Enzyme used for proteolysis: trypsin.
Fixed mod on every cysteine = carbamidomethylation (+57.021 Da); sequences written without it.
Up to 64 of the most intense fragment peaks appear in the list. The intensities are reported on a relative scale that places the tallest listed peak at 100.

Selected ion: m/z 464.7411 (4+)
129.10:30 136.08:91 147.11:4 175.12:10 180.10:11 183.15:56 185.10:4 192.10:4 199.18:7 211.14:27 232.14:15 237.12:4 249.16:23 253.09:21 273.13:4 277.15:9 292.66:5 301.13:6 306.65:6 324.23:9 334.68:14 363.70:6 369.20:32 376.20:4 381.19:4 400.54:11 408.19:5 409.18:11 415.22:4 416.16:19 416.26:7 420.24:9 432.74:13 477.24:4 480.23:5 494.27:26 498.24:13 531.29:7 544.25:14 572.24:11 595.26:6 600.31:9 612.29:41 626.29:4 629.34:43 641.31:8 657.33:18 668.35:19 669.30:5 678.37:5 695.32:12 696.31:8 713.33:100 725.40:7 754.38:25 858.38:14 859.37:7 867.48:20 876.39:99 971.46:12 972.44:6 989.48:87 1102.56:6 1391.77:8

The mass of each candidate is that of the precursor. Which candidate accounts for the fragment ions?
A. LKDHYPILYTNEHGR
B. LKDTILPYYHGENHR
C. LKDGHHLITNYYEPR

Candidate A.

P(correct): 99%
Peak assignments:
| m/z | ion |
|---|---|
| 175.12 | y1 |
| 232.14 | y2 |
| 369.20 | y3 |
| 185.10 | y3++ |
| 498.24 | y4 |
| 612.29 | y5 |
| 713.33 | y6 |
| 876.39 | y7 |
| 989.48 | y8 |
| 1102.56 | y9 |
| 600.31 | y10++ |
| 400.54 | y10+++ |
| 494.27 | b4 |
| 657.33 | b5 |
| 754.38 | b6 |
| 867.48 | b7 |
| 480.23 | y4-H2O |
| 595.26 | y5-NH3 |
| 695.32 | y6-H2O |
| 696.31 | y6-NH3 |
| 858.38 | y7-H2O |
| 859.37 | y7-NH3 |
| 971.46 | y8-H2O |
| 972.44 | y8-NH3 |
| 477.24 | b4-NH3 |
| 629.34 | a5 |
| 183.15 | int. PI-CO |
| 211.14 | int. PI |
| 249.16 | int. LY-CO |
| 253.09 | int. DH |
| 273.13 | int. HY-CO |
| 277.15 | int. LY |
| 301.13 | int. HY |
| 324.23 | int. PIL |
| 381.19 | int. KDH |
| 416.16 | int. DHY |
| 544.25 | int. KDHY |
| 136.08 | imm(Y) |